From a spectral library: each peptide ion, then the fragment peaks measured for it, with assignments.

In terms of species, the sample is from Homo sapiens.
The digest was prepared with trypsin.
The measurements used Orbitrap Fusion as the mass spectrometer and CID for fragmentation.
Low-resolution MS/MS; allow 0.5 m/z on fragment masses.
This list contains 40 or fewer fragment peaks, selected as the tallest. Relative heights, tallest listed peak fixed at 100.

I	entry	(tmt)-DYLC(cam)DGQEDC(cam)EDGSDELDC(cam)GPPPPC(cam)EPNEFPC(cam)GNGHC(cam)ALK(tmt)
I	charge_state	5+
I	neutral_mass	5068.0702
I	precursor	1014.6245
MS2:
611.04 3
621.53 4 = b3
671.95 3 = y10(2+)
771.75 3
781.25 3 = b4
804.32 7
830.67 2
836.75 24 = y20(3+)
855.58 7
896.23 2
909.18 5
915.54 8 = y14(2+)
947.36 10 = y23(3+)
973.92 5
979.79 100 = y15(2+)
982.31 2
984.44 5
985.58 3
987.91 2
995.08 2
1000.76 7
1066.19 3
1081.03 3
1095.61 3
1108.87 3
1114.36 6
1119.41 2
1146.78 2
1152.70 8
1156.95 4
1158.00 2
1195.50 2
1205.27 3
1206.46 3
1210.15 2
1249.17 2
1254.65 3
1283.04 2
1287.37 3
1330.68 2
Conf.: almost certain

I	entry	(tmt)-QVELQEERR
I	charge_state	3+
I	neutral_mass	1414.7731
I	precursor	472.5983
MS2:
166.11 19 = y2(2+)
169.18 18
175.10 11 = y1
197.17 26 = y4(3+)
272.24 18
337.36 16
374.51 76
376.24 27
404.28 14
415.89 62 = y6(2+)
418.66 10
424.36 12
428.59 16
437.43 56
440.31 42 = b2-NH3
441.28 20
442.87 29
444.23 10
451.48 24
454.37 14
455.17 16
457.15 58 = b2
458.65 21
460.58 24
461.71 23
463.69 54
466.74 60 = p-H2O(3+)
536.29 24
572.08 14
586.30 39 = b3
621.40 22 = b8(2+)
629.84 36
630.60 20
631.28 28
673.32 27
674.30 12
744.38 17
747.25 100
748.35 49
1085.19 12
Conf.: highly likely

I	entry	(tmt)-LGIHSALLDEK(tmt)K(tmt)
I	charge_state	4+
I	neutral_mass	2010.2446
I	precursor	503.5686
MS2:
230.21 21
325.72 16 = b4(2+)
367.34 12 = y2(2+)
369.48 26 = b5(2+)
376.30 27 = y1
381.77 19
395.95 41
404.73 23 = b6(2+)
431.67 40
433.45 20
447.41 12
452.47 20 = b7-H2O(2+)
461.46 33 = b7(2+)
468.37 15
475.31 20
485.18 17
486.14 31
487.29 15
489.32 77 = y4(2+)
491.85 13
493.32 14
494.63 53
497.64 27
499.20 42 = p-H2O(4+)
513.24 17 = b3
545.90 65
546.87 24
566.32 25
575.73 40 = b9(2+)
590.40 13
602.24 25 = y6(2+)
603.13 34
612.63 17
613.80 25
637.82 20 = y7(2+)
640.06 12 = b10(2+)
675.18 46
675.87 95
677.10 100
681.56 41 = y8(2+)
Conf.: almost certain

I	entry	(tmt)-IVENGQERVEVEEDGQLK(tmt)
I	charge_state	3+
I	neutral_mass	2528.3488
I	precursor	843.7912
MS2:
376.32 27 = y1
433.28 52
489.26 16 = y2
520.31 47
571.27 17 = b3
633.34 32
674.37 86 = y4
675.41 17 = y4 isotope
692.36 28 = b10(2+)
762.36 17
778.65 18
790.01 18
802.86 16
806.43 31 = b12(2+)
808.00 21
811.62 100
813.35 14
816.32 17
822.10 20
824.17 20
825.41 34
826.26 44
834.83 28
863.23 14
870.49 17 = b6
928.05 74
928.78 69 = b14(2+)
964.27 18
979.86 29 = y15(2+)
1020.70 19
1036.02 35
1044.51 16 = y16(2+)
1093.81 69 = y17(2+)
1146.38 14 = y8
1167.19 31
1178.79 18
1186.10 34
1187.02 49
1188.05 49
1254.24 45
Conf.: almost certain

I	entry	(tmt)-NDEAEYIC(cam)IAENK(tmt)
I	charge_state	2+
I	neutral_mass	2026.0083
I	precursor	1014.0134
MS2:
459.24 21 = b2
490.34 16 = y2
588.18 10 = b3
619.27 13 = y3
690.32 18 = y4
788.10 24 = b5
803.43 13 = y5
927.85 9
949.96 9
951.37 38 = b6
960.67 10
963.44 47 = y6
968.18 9
970.63 18
972.82 10
975.05 11
979.01 9
980.88 10
981.87 100
986.60 12
990.66 9
992.17 12
995.87 26
1004.55 9
1054.17 15
1064.16 22
1076.33 19 = y7
1224.20 9
1239.27 14
1240.10 13
1337.76 22 = b9
1368.56 12 = y9
1418.61 23
1419.54 14
1439.66 21 = y10
1537.75 10 = b11
1568.89 25 = y11
1869.41 10
1871.43 9
1872.40 13
Conf.: almost certain